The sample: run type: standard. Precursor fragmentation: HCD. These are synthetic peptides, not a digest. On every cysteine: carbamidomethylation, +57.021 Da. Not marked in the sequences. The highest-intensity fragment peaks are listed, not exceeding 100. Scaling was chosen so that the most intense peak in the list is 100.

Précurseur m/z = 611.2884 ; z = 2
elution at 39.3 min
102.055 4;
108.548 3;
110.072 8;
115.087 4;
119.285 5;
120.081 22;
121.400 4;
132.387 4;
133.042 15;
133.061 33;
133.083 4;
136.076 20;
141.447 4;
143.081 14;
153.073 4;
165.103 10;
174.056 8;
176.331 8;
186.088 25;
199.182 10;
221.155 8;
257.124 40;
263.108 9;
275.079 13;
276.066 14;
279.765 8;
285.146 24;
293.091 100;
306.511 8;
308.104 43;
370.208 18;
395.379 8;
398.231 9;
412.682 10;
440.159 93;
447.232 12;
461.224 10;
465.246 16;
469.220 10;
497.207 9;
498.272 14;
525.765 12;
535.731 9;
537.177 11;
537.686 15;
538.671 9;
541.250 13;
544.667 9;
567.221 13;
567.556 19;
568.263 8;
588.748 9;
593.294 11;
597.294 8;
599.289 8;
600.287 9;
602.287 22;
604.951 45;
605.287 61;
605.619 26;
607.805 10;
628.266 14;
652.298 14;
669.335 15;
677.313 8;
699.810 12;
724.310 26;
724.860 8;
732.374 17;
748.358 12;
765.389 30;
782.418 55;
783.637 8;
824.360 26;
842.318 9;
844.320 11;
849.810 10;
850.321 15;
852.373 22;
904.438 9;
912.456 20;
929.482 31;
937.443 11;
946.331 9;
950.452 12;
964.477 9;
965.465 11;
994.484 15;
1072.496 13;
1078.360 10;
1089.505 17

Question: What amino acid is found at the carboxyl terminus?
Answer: N, that is, asparagine.

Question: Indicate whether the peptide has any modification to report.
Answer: No reportable modification.

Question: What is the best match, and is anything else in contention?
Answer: NAALQNGIFCN (prob. 99%)

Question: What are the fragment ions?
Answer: y_2 293.091, y_3 440.159, b_8 782.418, internal FC 308.104, b_3 257.124, y_1 133.061, b_9 929.482, b_8-NH3 765.389, y_6 724.310, b_2 186.088, imm(F) 120.081, precursor-H2O²⁺ 602.287, y_7 852.373, b_9-NH3 912.456, b_4 370.208, b_10 1089.505, imm(C(cam)) 133.042, b_7 669.335, internal AA 143.081, b_7-NH3 652.298, y_2-NH3 276.066, b_5 498.272, b_10-NH3 1072.496, y_2-H2O 275.079, y_8 965.465, internal AA-CO 115.087

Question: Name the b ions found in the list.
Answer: b2, b3, b4, b5, b7, b8, b9 and b10.

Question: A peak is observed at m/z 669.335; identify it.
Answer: m/z 669.335 is assigned as b_7, that is, the first 7 residues (NAALQNG), charge 1+.

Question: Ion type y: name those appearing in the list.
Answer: y1, y2, y3, y6, y7 and y8.